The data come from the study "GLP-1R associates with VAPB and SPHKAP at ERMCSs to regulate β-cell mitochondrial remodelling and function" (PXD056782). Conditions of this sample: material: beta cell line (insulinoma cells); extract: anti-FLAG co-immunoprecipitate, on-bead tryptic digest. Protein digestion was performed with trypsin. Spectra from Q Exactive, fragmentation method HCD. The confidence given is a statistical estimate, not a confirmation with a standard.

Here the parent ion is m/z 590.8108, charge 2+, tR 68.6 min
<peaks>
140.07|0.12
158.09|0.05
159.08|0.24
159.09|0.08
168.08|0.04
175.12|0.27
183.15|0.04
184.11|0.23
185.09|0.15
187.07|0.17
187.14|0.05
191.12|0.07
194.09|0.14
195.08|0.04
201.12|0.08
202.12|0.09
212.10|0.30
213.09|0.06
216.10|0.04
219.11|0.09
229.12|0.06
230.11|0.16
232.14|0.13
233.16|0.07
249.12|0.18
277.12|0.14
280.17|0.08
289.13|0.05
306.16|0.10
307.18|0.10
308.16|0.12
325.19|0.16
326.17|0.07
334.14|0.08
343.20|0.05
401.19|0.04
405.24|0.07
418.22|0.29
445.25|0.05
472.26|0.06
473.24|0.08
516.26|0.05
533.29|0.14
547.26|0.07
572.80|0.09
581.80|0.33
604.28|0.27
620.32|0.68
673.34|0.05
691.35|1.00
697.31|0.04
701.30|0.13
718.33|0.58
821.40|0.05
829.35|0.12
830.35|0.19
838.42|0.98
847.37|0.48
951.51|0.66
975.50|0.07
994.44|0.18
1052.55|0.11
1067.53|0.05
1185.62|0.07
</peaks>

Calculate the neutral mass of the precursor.
First m/z − 1.00728, then × 2: 1179.607 Da.

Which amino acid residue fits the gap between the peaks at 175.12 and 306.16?
A difference of 131.04 is observed; it matches methionine (M), residue mass 131.04.

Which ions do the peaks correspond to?
158.09 y1-NH3+; 159.08 internal-AS; 175.12 y1+; 191.12 internal-FA-CO; 202.12 a2+; 212.10 b2-H2O+; 213.09 b2-NH3+; 216.10 internal-SQ; 219.11 internal-FA; 230.11 b2+; 289.13 y2-NH3+; 306.16 y2+; 325.19 b3-H2O+; 326.17 b3-NH3+; 343.20 b3+; 472.26 b4-H2O+; 473.24 b4-NH3+; 516.26 y4-NH3+; 533.29 y4+; 581.80 precursor-H2O++; 620.32 y5+; 673.34 y6-H2O+; 691.35 y6+; 838.42 y7+; 951.51 y8+; 1052.55 y9+

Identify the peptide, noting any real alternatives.
QTLFASQVMR, near certain
Further peaks fit a co-eluting peptide: DAFENGEWGR (2+, m/z 590.75): 187.07 b2+; 232.14 y2+; 334.14 b3+; 418.22 y3+; 547.26 y4+; 604.28 y5+; 718.33 y6+; 847.37 y7+; 994.44 y8+